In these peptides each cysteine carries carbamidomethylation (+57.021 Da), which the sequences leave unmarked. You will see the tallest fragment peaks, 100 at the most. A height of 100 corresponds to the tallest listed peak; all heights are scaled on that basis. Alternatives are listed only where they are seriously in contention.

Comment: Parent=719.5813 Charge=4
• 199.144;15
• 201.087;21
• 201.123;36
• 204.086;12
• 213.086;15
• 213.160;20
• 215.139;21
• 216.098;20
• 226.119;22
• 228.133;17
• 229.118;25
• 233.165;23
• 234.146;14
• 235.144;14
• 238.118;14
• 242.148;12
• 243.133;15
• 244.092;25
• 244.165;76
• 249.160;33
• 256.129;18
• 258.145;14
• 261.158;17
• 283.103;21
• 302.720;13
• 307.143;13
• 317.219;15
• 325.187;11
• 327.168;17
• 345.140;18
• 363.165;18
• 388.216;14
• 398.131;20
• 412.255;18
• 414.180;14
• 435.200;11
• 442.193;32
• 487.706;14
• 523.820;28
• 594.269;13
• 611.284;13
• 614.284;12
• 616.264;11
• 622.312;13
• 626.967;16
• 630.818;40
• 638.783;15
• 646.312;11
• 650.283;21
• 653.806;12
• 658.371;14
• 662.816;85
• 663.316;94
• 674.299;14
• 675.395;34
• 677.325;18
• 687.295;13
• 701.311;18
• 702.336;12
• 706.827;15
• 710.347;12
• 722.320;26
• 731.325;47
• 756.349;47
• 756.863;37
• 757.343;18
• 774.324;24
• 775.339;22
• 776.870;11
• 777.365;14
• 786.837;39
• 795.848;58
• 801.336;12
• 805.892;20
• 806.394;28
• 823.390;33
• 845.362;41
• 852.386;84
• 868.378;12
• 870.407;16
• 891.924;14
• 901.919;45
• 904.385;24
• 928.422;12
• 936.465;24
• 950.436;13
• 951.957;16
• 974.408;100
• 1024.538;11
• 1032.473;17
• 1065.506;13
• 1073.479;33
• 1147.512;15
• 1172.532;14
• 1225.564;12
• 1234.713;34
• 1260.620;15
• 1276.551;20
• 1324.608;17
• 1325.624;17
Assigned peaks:
  244.17 y2
  258.15 b2
  345.14 DASA internal
  388.22 y4
  414.18 b8-18^2
  487.71 b9^2
  616.26 b5
  638.78 y11^2
  646.31 y6
  674.30 y12^2
  687.30 b6
  722.32 y13-18^2
  731.33 y13^2
  756.35 b14-17^2
  757.34 y7-18
  774.32 b7
  775.34 y7
  786.84 y14-18^2
  795.85 y14^2
  845.36 b8
  852.39 y15^2
  901.92 y16^2
  904.39 y8
  974.41 b9
  1032.47 y9
  1073.48 b10
  1147.51 y10
  1172.53 b11
  1276.55 y11
Potential peptides:
  KENEDASAEVVIENAEDKEEEEGSPK 99%
Cleavages seen: 19 of 25
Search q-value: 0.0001
Source protein: Protein phosphatase ppm-1.G (ppm-1.G, P49595)
Neutral mass: 2874.296 Da

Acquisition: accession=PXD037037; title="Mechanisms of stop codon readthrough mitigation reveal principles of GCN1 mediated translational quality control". The study's record names Caenorhabditis elegans and Homo sapiens. The enzyme used for digestion was trypsin. Recorded with HCD fragmentation (instrument: Q Exactive HF).